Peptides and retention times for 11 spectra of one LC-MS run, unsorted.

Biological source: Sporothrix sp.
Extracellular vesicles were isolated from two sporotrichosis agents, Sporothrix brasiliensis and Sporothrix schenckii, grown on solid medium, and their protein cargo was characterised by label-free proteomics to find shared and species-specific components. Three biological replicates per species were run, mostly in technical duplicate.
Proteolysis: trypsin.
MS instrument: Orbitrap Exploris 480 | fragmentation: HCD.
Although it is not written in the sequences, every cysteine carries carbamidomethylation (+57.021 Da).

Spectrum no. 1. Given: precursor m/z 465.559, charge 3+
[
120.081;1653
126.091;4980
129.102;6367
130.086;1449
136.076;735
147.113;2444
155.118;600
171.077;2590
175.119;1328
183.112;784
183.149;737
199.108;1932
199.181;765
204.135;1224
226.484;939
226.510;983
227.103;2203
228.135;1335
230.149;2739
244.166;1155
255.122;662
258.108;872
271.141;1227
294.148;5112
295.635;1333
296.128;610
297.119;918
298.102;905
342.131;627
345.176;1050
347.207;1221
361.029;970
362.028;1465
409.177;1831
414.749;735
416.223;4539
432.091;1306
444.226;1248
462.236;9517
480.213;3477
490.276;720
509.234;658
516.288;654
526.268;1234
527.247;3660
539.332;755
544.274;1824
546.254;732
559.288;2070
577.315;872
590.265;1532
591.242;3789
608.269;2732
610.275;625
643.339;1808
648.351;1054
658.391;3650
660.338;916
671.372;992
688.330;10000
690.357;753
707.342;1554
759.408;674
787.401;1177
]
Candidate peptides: {"KFADPEVQADM[Oxidation]K": "near certain, 99%"}
Ions assigned: b(6)+ 688.330, b(4)+ 462.236, y(1)-H2O+ 129.102, y(2)+ 294.148, y(5)-NH3+ 591.242, y(4)+ 480.213, y(2)-CH4SO+ 230.149, y(5)+ 608.269, y(1)+ 147.113, internal PE 227.103, b(5)+ 559.288, internal PE-CO 199.108, y(3)+ 409.177, y(5)-CH4SO+ 544.274, y(6)-CH4SO+ 643.339, imm(F) 120.081, y(6)+ 707.342, y(5)-H2O+ 590.265, y(1)-NH3+ 130.086, internal VQ 228.135, y(5)-H2O++ 295.635, b(4)-H2O+ 444.226, b(5)-H2O++ 271.141, b(3)+ 347.207, b(7)+ 787.401, y(3)-CH4SO+ 345.176, a(6)+ 660.338, a(7)+ 759.408, internal DPE 342.131, y(5)-NH3++ 296.128
Eluted at 28.0 min

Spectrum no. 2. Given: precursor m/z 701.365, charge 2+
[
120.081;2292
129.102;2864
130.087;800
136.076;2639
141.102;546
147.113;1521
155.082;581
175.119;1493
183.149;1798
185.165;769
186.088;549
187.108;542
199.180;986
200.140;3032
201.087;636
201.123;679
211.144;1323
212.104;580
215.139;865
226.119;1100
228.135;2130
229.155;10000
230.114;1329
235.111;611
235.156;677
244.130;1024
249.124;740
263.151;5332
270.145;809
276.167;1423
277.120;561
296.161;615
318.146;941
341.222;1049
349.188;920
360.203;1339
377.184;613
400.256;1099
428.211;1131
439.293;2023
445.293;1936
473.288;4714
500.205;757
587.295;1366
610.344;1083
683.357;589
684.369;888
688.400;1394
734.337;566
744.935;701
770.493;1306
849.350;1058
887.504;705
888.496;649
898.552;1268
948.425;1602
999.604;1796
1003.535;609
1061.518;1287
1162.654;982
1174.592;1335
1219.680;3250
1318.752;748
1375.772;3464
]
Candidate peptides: {"NILIVDEVDDTR": "near certain, 99%"}
Ions assigned: a(2)+ 200.140, b(2)+ 228.135, y(8)+ 948.425, y(1)+ 175.119, y(2)+ 276.167, y(10)+ 1174.592, y(9)+ 1061.518, y(7)+ 849.350, b(3)+ 341.222, y(6)+ 734.337
Eluted at 71.0 min

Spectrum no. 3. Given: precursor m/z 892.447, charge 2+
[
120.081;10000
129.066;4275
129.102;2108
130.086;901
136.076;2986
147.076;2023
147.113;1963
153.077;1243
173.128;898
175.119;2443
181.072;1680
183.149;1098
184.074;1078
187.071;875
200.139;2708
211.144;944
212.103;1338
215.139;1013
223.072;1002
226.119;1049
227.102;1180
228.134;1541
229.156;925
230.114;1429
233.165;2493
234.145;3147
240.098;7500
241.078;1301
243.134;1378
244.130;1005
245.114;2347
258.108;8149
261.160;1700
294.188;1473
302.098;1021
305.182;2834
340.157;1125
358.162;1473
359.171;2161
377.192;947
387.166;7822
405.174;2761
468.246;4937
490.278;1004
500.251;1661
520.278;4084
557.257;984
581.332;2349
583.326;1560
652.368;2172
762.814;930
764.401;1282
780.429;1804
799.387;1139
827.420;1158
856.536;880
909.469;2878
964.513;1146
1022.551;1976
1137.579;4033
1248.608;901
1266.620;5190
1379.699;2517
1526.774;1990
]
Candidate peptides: {"EQFLEDLEQALYASK": "near certain, 99%"}
Ions assigned: imm(F) 120.081, b(2)+ 258.108, b(3)-H2O+ 387.166, b(2)-H2O+ 240.098, y(11)+ 1266.620, y(4)+ 468.246, y(10)+ 1137.579, y(2)+ 234.145, imm(Y) 136.076, y(8)+ 909.469, y(3)+ 305.182, b(3)+ 405.174, y(12)+ 1379.699, internal FL-CO 233.165, y(5)+ 581.332, y(6)+ 652.368, y(1)-H2O+ 129.102, y(13)+ 1526.774, y(9)+ 1022.551, y(1)+ 147.113, y(7)+ 780.429, internal FL 261.160, b(4)-H2O+ 500.251, internal LED 358.162, a(2)+ 230.114, internal LE 243.134, internal LE-CO 215.139, y(1)-NH3+ 130.086, y(11)-H2O+ 1248.608
Eluted at 93.9 min

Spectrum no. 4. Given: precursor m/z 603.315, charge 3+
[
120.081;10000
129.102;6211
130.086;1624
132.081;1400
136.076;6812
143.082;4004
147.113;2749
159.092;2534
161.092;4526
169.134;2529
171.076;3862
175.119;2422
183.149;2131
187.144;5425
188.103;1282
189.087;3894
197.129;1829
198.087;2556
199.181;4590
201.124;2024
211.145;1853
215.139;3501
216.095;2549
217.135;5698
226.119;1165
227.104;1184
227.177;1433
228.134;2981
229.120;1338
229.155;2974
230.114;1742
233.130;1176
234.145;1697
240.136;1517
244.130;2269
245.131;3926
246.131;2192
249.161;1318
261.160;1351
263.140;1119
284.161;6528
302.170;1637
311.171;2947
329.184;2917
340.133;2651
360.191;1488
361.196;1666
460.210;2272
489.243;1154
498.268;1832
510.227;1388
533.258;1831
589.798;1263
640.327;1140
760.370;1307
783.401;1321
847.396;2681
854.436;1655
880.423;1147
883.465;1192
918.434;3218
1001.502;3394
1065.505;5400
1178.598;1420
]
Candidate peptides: {"STLINTIFASHLM[Oxidation]ESK": "near certain, 99%"}
Ions assigned: imm(F) 120.081, b(3)-H2O+ 284.161, y(1)-H2O+ 129.102, y(9)+ 1065.505, a(2)+ 161.092, b(2)+ 189.087, b(2)-H2O+ 171.076, y(9)-CH4SO+ 1001.502, y(8)+ 918.434, internal INT-H2O 311.171, internal INT 329.184, y(1)+ 147.113, y(7)+ 847.396, y(9)++ 533.258, y(2)+ 234.145, y(8)-CH4SO+ 854.436, b(3)+ 302.170, y(1)-NH3+ 130.086, y(10)+ 1178.598, y(4)+ 510.227, y(7)-CH4SO+ 783.401, y(6)+ 760.370, y(10)++ 589.798, y(11)++ 640.327
Eluted at 86.9 min

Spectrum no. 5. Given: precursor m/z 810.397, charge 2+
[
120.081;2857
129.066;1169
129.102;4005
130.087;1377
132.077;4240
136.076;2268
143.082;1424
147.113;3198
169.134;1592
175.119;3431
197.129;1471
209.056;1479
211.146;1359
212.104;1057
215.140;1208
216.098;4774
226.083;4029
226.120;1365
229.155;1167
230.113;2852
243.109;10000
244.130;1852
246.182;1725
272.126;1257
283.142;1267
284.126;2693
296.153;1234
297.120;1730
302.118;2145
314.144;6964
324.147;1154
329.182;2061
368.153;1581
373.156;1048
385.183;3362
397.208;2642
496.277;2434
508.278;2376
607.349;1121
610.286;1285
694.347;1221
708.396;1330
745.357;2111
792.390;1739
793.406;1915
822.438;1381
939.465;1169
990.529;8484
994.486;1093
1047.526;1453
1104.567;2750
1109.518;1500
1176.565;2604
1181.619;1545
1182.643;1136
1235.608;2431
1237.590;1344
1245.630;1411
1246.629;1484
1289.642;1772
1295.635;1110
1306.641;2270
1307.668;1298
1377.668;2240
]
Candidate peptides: {"NQAAMNPANTVFDVK": "near certain, 99%"}
Ions assigned: b(2)+ 243.109, y(9)+ 990.529, b(3)+ 314.144, internal NT 216.098, b(2)-NH3+ 226.083, y(1)-H2O+ 129.102, b(4)+ 385.183, y(1)+ 147.113, imm(F) 120.081, y(10)+ 1104.567, y(11)+ 1235.608, y(4)+ 508.278, y(12)+ 1306.641, y(13)+ 1377.668, b(3)-NH3+ 297.120, y(2)+ 246.182, b(4)-NH3+ 368.153, internal AA 143.082, y(7)+ 822.438, y(1)-NH3+ 130.087, y(6)+ 708.396, internal NPA 283.142, y(2)-NH3+ 229.155, y(5)+ 607.349, internal NP 212.104
Eluted at 65.0 min

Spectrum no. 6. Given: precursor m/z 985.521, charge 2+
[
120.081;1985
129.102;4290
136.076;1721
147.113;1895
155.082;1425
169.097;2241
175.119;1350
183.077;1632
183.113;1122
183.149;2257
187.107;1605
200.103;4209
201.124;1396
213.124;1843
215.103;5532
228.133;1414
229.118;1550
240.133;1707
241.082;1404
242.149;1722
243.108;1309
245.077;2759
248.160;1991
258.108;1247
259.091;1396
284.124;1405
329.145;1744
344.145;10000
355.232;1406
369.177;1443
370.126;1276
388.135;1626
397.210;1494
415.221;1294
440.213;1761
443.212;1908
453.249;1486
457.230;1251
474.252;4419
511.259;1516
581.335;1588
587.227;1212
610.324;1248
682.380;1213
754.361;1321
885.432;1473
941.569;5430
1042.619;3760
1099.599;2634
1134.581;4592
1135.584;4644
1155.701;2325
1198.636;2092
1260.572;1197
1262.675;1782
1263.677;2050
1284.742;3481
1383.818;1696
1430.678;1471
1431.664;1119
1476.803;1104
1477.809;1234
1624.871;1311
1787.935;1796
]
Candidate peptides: {"AQEEEVELTPDALALLTK": "near certain, 99%"}
Ions assigned: y(9)+ 941.569, y(1)-H2O+ 129.102, b(2)+ 200.103, y(10)+ 1042.619, y(12)+ 1284.742, y(11)+ 1155.701, y(2)+ 248.160, y(1)+ 147.113, b(3)+ 329.145, y(13)+ 1383.818, b(2)-NH3+ 183.077, internal EEE 388.135, internal PDAL 397.210, internal PDA 284.124, y(15)-NH3+ 1624.871, internal EEE-H2O 370.126, b(5)+ 587.227
Likely also present: VDEVLGPINQVYFTIKPSEGIQAASFK/3 at m/z 984.20, with b(2)+ 215.103, b(3)+ 344.145, b(4)+ 443.212, y(11)+ 1134.581, y(12)+ 1262.675, y(14)+ 1476.803
Eluted at 92.2 min

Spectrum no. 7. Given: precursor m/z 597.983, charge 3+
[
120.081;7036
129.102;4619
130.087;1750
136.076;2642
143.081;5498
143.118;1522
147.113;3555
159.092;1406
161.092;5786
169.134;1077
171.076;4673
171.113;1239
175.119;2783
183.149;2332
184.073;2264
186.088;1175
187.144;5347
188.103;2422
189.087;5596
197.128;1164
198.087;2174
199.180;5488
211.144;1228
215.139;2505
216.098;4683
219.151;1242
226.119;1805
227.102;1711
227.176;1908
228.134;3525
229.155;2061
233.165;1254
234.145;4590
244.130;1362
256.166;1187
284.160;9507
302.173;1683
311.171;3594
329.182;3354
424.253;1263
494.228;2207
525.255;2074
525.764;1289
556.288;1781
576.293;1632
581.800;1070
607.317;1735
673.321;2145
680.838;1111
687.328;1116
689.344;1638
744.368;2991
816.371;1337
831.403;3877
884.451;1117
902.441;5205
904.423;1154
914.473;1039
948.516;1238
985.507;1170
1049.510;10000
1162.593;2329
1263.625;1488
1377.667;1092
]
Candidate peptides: {"STLINTIFASHLMESK": "near certain, 99%"}
Ions assigned: y(9)+ 1049.510, b(3)-H2O+ 284.160, imm(F) 120.081, a(2)+ 161.092, b(2)+ 189.087, internal LI-CO 199.180, internal TL-CO 187.144, y(8)+ 902.441, internal NT 216.098, b(2)-H2O+ 171.076, y(1)-H2O+ 129.102, y(2)+ 234.145, y(7)+ 831.403, internal INT-H2O 311.171, y(1)+ 147.113, internal IN 228.134, internal INT 329.182, y(6)+ 744.368, internal TL 215.139, internal NT-CO 188.103, y(10)+ 1162.593, y(4)+ 494.228, internal NT-H2O 198.087, y(9)++ 525.255, internal LI 227.176, y(1)-NH3+ 130.087, y(5)+ 607.317, b(3)+ 302.173, y(12)++ 689.344, internal TL-H2O 197.128, y(12)-NH3++ 680.838, y(10)++ 581.800
Eluted at 91.6 min

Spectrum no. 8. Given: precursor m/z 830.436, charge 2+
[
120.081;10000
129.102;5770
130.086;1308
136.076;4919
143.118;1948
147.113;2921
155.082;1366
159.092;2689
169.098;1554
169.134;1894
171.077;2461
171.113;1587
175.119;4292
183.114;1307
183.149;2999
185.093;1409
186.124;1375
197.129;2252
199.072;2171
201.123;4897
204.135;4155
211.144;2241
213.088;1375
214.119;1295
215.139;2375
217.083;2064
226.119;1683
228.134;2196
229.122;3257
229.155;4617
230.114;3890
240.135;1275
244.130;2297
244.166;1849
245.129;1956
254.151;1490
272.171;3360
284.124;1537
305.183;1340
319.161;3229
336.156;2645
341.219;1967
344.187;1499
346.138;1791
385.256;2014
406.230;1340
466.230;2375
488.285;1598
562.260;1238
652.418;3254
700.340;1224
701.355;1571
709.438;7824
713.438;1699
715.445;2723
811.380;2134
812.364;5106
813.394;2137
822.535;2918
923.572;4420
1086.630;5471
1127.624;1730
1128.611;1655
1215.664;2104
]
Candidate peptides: {"DLDTEYTLGPGILPR": "near certain, 99%"}
Ions assigned: y(7)+ 709.438, y(10)+ 1086.630, imm(Y) 136.076, a(2)+ 201.123, y(9)+ 923.572, y(1)+ 175.119, y(2)+ 272.171, b(2)+ 229.122, y(6)+ 652.418, y(8)+ 822.535, y(11)+ 1215.664, y(3)+ 385.256
Eluted at 86.5 min

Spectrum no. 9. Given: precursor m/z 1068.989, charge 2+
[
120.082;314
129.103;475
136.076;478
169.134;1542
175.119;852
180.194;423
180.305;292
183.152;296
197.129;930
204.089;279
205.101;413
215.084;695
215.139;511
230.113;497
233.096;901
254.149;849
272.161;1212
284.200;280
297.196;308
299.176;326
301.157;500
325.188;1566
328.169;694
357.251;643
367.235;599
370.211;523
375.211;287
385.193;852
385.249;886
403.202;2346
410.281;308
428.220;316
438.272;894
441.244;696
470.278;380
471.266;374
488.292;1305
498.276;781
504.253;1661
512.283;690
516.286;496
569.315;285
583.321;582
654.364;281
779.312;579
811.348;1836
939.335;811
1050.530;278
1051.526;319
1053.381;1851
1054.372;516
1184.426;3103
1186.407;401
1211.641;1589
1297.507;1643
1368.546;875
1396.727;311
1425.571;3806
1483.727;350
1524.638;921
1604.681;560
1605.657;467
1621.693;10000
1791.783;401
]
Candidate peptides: {"MTLGLPVGAIMNCCDNSGAR": "near certain, 99%"}
Ions assigned: y(15)+ 1621.693, y(13)+ 1425.571, y(10)+ 1184.426, b(4)+ 403.202, y(9)+ 1053.381, y(15)++ 811.348, y(5)+ 504.253, y(11)+ 1297.507, internal PVGA 325.188, internal PV-CO 169.134, a(5)+ 488.292, internal TLG 272.161, internal PV 197.129, y(14)+ 1524.638, b(2)+ 233.096, internal PVGAI 438.272, y(12)+ 1368.546, y(1)+ 175.119, b(4)-H2O+ 385.193, internal PVG 254.149, y(8)+ 939.335, b(5)-H2O+ 498.276, b(2)-H2O+ 215.084, b(3)-H2O+ 328.169, internal GLPV 367.235, y(7)+ 779.312, internal TL 215.139, b(5)+ 516.286, a(2)+ 205.101, y(17)+ 1791.783, internal PVGAIM 569.315
Eluted at 90.0 min

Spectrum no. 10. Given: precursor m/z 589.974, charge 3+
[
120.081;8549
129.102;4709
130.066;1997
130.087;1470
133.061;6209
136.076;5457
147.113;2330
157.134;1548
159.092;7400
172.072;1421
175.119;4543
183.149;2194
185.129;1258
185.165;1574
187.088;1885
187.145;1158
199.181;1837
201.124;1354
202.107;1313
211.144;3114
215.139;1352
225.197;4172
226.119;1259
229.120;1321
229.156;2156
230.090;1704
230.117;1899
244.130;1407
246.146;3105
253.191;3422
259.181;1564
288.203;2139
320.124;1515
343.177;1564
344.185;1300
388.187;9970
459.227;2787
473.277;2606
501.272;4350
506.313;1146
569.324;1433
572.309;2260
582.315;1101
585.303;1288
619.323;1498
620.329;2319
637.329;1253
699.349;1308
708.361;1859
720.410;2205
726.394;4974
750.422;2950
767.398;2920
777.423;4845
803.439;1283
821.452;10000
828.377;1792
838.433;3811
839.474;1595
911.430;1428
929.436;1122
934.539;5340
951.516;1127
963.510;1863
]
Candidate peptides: {"DRVVDNETLGYFLAR": "near certain, 99%"}
Ions assigned: imm(F) 120.081, imm(Y) 136.076, y(6)+ 726.394, y(1)+ 175.119, b(7)+ 828.377, y(7)+ 839.474, b(8)-H2O+ 911.430, b(6)+ 699.349, b(5)+ 585.303, y(4)+ 506.313, b(8)+ 929.436
Eluted at 82.6 min

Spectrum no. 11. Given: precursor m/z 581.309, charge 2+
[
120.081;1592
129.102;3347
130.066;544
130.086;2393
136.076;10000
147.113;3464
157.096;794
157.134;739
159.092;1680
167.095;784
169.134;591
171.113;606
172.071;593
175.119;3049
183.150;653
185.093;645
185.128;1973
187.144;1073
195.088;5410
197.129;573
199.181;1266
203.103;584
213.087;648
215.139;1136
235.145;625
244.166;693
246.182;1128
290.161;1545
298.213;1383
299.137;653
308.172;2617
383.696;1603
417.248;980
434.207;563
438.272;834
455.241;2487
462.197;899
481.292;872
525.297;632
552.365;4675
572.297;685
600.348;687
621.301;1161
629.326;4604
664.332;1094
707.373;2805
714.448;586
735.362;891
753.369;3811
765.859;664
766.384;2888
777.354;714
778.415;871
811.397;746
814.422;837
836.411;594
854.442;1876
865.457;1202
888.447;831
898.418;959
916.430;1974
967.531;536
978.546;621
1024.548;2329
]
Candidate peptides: {"HGIFPSNYVK": "near certain, 99%"}
Ions assigned: imm(Y) 136.076, b(2)+ 195.088, b(7)+ 753.369, y(1)+ 147.113, y(1)-H2O+ 129.102, y(6)+ 707.373, b(3)+ 308.172, b(4)+ 455.241, y(1)-NH3+ 130.086, y(9)+ 1024.548, b(8)+ 916.430, y(7)+ 854.442, imm(F) 120.081, b(3)-H2O+ 290.161, y(2)+ 246.182, b(8)-H2O+ 898.418, internal PSNY 462.197, b(7)-H2O+ 735.362, internal PS-CO 157.096, a(2)+ 167.095, prec-H2O++ 572.297, internal PSN 299.137, internal PS 185.093, internal GI 171.113, y(8)+ 967.531
Likely also present: IALVHPDLER/2 at m/z 581.83, with y(1)+ 175.119, b(2)+ 185.128, b(3)+ 298.213, y(3)+ 417.248, y(5)+ 629.326, y(6)+ 766.384, y(7)+ 865.457
Eluted at 49.1 min